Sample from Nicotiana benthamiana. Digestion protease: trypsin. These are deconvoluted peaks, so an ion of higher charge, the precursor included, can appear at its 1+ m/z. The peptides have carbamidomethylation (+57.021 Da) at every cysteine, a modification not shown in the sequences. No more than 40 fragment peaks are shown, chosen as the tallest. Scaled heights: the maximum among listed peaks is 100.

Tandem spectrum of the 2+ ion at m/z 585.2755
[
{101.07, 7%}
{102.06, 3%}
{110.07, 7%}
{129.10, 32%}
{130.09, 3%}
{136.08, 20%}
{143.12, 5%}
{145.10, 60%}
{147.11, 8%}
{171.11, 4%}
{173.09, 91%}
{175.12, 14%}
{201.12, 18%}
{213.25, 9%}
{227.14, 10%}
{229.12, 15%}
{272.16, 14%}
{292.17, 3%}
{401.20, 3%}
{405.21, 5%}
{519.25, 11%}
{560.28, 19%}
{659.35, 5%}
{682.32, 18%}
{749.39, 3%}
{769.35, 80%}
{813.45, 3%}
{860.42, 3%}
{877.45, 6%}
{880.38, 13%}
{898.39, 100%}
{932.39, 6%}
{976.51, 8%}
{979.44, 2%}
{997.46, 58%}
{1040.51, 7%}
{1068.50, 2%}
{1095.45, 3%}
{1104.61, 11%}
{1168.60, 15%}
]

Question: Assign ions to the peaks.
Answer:
102.06	immonium E
136.08	immonium Y
143.12	int. AV-CO
145.10	a2+
171.11	int. AV
173.09	b2+
175.12	y1+
201.12	int. VE-CO
229.12	int. VE
272.16	b3+
401.20	b4+
405.21	y3+
519.25	y4+
682.32	y5+
769.35	y6+
880.38	y7-H2O+
898.39	y7+
979.44	y8-H2O+
997.46	y8+
1068.50	y9+

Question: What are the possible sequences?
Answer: TAVESYNTER [99%]

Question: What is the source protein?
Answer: Protein ECERIFERUM 7 (LOC104246838, A0A1U7YD25, Nicotiana sylvestris), residues 274 to 283; the same sequence is also encoded elsewhere (other genes: 1).